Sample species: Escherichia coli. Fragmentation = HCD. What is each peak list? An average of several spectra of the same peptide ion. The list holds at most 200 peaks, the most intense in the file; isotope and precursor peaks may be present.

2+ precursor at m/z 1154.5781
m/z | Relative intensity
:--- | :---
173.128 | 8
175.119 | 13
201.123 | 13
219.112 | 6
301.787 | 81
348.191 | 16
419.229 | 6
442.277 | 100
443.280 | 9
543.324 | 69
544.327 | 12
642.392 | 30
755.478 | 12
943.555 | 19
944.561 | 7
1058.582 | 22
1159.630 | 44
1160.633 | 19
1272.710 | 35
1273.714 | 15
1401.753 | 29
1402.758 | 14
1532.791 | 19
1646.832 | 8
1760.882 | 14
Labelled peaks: 175.119 -> y1 +R | 442.277 -> y4 +PGL | 543.324 -> y5 +T | 642.392 -> y6 +V | 755.478 -> y7 +I | 943.555 -> y9 +ST | 1058.582 -> y10 +D | 1159.630 -> y11 +T | 1272.710 -> y12 +L | 1401.753 -> y13 +E | 1532.791 -> y14 +M | 1646.832 -> y15 +N | 1760.882 -> y16 +N | 201.123 -> b2 +SL | 348.191 -> b3 +F | 419.229 -> b4 +A | 173.128 -> a2 | 219.112 -> internal FA | 443.280 -> y4+i | 544.327 -> y5+i | 944.561 -> y9+i | 1160.633 -> y11+i | 1273.714 -> y12+i | 1402.758 -> y13+i
Candidate peptides:
- SLFAENNMELTDSTIVTPGLR: high
Explained intensity: 87%; Species: Escherichia coli